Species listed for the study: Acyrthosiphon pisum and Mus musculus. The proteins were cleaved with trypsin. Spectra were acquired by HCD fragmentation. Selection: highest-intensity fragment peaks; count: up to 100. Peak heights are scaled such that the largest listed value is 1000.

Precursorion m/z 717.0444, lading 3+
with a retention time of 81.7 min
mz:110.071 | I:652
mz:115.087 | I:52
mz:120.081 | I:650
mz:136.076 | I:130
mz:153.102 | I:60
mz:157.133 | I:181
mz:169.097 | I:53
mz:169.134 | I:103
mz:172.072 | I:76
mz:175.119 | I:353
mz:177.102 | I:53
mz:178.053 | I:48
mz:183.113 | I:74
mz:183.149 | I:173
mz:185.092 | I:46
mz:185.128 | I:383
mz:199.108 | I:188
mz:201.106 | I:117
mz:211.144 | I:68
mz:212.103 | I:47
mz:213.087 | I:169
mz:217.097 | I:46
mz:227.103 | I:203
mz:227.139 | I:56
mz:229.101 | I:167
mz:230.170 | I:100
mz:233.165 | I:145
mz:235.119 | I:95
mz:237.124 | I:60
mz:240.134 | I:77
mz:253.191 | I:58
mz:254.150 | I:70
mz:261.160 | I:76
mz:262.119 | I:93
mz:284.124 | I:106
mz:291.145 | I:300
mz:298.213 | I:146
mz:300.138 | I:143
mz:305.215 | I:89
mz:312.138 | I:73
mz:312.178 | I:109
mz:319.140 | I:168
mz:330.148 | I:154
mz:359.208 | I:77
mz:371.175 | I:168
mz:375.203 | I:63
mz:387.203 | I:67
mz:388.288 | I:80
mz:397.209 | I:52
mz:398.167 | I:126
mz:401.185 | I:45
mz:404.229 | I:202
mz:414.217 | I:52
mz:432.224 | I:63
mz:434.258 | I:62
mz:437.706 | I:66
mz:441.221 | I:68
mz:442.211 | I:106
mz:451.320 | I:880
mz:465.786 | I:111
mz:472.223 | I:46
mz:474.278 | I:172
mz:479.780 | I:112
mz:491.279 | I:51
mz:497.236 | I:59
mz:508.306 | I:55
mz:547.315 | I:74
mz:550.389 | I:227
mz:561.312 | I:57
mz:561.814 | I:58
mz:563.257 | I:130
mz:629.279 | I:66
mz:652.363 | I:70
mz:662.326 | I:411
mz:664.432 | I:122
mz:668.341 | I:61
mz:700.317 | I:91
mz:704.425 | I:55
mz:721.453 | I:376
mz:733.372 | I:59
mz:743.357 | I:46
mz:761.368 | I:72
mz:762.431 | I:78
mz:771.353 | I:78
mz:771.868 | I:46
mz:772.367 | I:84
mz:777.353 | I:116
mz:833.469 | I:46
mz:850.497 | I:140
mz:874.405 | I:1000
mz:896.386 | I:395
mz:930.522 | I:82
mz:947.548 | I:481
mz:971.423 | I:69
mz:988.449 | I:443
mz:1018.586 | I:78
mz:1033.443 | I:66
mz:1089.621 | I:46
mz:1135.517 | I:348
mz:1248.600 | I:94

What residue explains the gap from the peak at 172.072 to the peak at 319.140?
It works out to 147.068, which fits phenylalanine (F) (residue mass 147.068).

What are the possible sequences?
GGGFLPMTPMAAAPEGNVK(tmtpro)
ID confidence: near certain

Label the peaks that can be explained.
{"y1": 451.320, "F immonium": 120.081, "y6": 947.548, "y4": 721.453, "a4": 291.145, "y2": 550.389, "a5": 404.229, "y6(2+)": 474.278, "internal PMAA": 371.175, "b4": 319.140, "internal PMT": 330.148, "internal PMA": 300.138, "y5": 850.497, "internal PEGN": 398.167, "y3": 664.432, "internal PEG": 284.124, "internal PMAAA": 442.211, "internal GGF": 262.119, "cleaved tag": 305.215, "y6-NH3": 930.522, "y7": 1018.586, "internal AAP": 240.134, "b3": 172.072, "internal PMT-H2O": 312.138, "b8": 761.368, "internal PMTPMA": 629.279, "b5": 432.224, "internal GGFL": 375.203, "internal PEGNV": 497.236, "a8": 733.372, "y4-NH3": 704.425, "b5-H2O": 414.217, "y8": 1089.621, "b8-H2O": 743.357, "y5-NH3": 833.469, "internal TPMA": 401.185}

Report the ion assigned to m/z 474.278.
The ion observed at m/z 474.278 is y6(2+). It represents the last 6 residues (PEGNVK), charge 2+.